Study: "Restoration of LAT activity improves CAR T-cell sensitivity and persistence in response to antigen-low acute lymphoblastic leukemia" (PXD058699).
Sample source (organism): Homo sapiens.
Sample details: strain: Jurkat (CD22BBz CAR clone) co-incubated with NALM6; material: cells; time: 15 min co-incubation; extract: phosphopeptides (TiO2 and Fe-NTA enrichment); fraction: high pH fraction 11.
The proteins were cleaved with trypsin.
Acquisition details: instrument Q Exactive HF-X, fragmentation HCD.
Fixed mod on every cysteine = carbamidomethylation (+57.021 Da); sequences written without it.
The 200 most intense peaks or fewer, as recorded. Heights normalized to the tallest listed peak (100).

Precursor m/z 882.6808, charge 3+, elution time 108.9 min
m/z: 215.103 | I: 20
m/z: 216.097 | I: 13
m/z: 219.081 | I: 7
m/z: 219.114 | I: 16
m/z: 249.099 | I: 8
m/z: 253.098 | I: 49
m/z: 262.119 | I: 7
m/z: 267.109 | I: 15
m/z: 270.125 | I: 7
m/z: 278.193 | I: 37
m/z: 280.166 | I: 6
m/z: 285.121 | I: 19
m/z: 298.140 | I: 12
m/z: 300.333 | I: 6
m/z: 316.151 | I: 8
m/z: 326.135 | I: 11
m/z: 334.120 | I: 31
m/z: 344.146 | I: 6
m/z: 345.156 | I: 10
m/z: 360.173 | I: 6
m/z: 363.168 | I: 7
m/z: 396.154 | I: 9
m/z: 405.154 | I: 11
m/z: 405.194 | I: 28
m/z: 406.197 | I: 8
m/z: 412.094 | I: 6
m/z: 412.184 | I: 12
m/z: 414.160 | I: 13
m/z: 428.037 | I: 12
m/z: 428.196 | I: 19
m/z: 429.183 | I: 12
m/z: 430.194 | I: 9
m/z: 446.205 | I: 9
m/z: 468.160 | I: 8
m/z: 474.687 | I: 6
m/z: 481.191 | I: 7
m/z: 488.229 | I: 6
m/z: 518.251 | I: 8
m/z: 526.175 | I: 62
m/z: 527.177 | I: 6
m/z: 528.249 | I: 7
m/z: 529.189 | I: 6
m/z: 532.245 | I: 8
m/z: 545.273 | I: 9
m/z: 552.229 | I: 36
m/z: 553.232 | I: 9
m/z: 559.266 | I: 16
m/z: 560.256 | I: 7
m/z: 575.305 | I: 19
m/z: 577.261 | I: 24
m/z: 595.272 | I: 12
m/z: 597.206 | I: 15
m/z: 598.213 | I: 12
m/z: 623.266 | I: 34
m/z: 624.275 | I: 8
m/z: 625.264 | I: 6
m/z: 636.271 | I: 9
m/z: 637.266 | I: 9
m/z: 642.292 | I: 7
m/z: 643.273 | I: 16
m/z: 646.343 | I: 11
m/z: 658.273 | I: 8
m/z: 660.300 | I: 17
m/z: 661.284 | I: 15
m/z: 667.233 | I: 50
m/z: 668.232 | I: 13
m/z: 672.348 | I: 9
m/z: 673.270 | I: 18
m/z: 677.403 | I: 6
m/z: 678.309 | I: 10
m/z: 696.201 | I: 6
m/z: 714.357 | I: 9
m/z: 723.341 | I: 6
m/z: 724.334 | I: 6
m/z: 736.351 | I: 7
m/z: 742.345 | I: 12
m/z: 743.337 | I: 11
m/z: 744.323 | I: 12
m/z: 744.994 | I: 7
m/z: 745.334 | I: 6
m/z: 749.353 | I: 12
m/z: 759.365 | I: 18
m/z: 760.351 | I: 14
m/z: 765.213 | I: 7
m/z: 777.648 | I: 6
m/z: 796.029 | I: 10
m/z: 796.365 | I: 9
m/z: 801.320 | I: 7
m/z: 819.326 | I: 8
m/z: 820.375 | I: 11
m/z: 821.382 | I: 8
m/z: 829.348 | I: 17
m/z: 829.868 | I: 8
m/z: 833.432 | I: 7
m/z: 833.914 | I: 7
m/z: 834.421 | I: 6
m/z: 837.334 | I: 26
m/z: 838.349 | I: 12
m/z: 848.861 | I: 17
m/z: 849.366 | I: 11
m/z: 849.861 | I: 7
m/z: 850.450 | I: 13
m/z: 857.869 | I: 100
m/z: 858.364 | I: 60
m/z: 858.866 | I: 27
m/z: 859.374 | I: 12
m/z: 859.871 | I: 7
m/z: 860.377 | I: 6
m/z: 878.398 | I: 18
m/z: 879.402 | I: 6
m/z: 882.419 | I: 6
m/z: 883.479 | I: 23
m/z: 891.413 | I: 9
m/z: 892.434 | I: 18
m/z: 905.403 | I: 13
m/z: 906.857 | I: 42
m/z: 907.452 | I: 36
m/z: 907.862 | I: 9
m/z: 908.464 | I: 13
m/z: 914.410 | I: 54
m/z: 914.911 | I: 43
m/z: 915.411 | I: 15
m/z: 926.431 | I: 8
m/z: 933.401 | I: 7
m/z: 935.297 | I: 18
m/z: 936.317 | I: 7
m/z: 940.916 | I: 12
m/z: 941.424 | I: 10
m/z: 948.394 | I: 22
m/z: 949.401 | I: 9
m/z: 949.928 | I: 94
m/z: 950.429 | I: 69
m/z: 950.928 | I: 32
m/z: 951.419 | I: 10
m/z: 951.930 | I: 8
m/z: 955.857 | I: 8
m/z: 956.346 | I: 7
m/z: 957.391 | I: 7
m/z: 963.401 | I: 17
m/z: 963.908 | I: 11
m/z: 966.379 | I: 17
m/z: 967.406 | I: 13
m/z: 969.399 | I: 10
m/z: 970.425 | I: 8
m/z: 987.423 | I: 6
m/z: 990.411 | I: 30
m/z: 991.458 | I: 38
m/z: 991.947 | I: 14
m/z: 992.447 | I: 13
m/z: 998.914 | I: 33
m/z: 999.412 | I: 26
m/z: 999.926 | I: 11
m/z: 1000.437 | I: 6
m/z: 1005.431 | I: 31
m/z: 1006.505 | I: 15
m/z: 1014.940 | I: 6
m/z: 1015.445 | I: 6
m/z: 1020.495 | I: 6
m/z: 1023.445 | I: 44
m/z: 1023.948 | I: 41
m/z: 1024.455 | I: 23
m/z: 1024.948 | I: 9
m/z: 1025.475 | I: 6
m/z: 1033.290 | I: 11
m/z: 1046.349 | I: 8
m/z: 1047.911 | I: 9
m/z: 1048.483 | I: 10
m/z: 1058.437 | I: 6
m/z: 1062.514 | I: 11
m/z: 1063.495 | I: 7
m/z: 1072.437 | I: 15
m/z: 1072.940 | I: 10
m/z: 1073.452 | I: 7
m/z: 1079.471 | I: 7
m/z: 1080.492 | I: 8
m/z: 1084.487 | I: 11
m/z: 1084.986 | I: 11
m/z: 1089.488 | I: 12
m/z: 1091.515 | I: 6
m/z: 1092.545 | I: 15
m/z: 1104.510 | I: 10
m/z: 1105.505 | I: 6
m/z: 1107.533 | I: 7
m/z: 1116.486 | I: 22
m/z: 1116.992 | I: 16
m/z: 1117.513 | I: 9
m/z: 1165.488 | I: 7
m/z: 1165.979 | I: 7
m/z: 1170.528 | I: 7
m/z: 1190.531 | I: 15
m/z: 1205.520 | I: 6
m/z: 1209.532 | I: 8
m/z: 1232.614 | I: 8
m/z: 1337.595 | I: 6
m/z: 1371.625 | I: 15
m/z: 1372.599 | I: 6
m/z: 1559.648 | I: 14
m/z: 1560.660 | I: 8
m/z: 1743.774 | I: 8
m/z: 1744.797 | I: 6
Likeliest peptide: AFWM[+15.9949]AIGGDR[+6.0201]DEIEGLS[+79.9663]S[+79.9663]DEEH [high, 90%]
Modified residues: oxidation on M4, a heavy SILAC label on R10, phosphorylation on S17 and phosphorylation on S18; Monoisotopic mass: 2645.0126 Da; Explained intensity: 17%; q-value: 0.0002; Taxon: Homo sapiens; Precursor neutral mass: 2645.021 Da; Order taken from the database: A1-F2, G7-E12, I13-E14, G15-L16, E21-H22
Fragment assignments: 219.11: b2, 267.11: y2-H2O, 285.12: y2, 396.15: y3-H2O, 405.19: b3, 406.20: b3 M+1, 414.16: y3, 468.16: y8-H3PO4++, 488.23: b4-CH4SO, 529.19: y4, 552.23: b4, 553.23: b4 M+1, 559.27: b5-CH4SO, 595.27: a5, 623.27: b5, 624.28: b5 M+1, 696.20: y5, 736.35: b6, 765.21: y6-H3PO4, 892.43: b16++, 906.86: y16-H3PO4++, 955.86: y16++, 963.40: y17-H3PO4++, 963.91: y17-H3PO4++ M+1, 967.41: b17-NH3++, 998.91: y18-H3PO4++, 999.41: y18-H3PO4++ M+1, 1033.29: y8, 1047.91: y18++, 1072.44: y19-H3PO4++, 1072.94: y19-H3PO4++ M+1, 1165.49: y20-H3PO4++, 1371.63: b12